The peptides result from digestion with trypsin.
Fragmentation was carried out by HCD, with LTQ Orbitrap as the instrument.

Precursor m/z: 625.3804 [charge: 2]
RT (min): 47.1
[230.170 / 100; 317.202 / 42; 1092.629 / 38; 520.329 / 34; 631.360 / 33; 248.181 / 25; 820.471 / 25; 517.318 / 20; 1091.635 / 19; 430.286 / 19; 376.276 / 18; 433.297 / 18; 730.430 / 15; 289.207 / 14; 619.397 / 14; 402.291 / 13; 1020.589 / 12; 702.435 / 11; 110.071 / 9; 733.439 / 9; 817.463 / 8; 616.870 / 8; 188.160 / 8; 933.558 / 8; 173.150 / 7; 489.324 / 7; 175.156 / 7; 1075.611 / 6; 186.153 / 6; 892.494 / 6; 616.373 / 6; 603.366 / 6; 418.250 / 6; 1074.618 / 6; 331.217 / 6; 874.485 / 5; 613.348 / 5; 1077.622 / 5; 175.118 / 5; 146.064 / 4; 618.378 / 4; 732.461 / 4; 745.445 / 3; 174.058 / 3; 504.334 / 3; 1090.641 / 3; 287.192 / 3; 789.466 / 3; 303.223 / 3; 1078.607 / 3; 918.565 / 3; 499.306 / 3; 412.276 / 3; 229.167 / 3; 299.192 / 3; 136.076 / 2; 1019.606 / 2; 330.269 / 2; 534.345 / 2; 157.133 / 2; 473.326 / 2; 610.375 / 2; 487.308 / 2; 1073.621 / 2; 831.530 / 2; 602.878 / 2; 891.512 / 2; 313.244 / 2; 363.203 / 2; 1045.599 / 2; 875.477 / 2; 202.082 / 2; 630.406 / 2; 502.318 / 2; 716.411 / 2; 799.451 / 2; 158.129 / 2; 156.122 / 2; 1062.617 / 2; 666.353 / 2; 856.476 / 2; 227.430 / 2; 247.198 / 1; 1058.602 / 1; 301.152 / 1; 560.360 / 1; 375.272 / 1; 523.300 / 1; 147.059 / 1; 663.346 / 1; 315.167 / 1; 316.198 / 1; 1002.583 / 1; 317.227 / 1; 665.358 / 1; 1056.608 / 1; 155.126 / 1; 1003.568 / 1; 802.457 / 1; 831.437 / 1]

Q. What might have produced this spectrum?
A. [TMT6plex]-SISNVSGK[TMT6plex] 99%

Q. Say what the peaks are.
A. y1 = 376.276 | y2 = 433.297 | y3 = 520.329 | y4 = 619.397 | y5 = 733.439 | y6 = 820.471 | y7 = 933.558 | b1 = 317.202 | b2 = 430.286 | b3 = 517.318 | b4 = 631.360 | b5 = 730.430 | b6 = 817.463 | b7 = 874.485 | y3-H2O = 502.318 | y5-NH3 = 716.411 | y6-H2O = 802.457 | b2-H2O = 412.276 | b3-H2O = 499.306 | b4-H2O = 613.348 | b6-H2O = 799.451 | b7-H2O = 856.476 | a1 = 289.207 | a2 = 402.291 | a3 = 489.324 | a4 = 603.366 | a5 = 702.435 | a6 = 789.466 | parent-H2O++ = 616.373 | parent-NH3++ = 616.870 | int(SN) = 202.082 | int(SNV) = 301.152 | int(ISN) = 315.167 | whole tag = 230.170

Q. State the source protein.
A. Transcription initiation factor TFIID subunit 2 (TAF2, Q6P1X5), residues 506 to 513.

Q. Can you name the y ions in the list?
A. y1, y2, y3, y4, y5, y6 and y7.

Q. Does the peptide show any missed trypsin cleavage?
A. Missed sites: 0.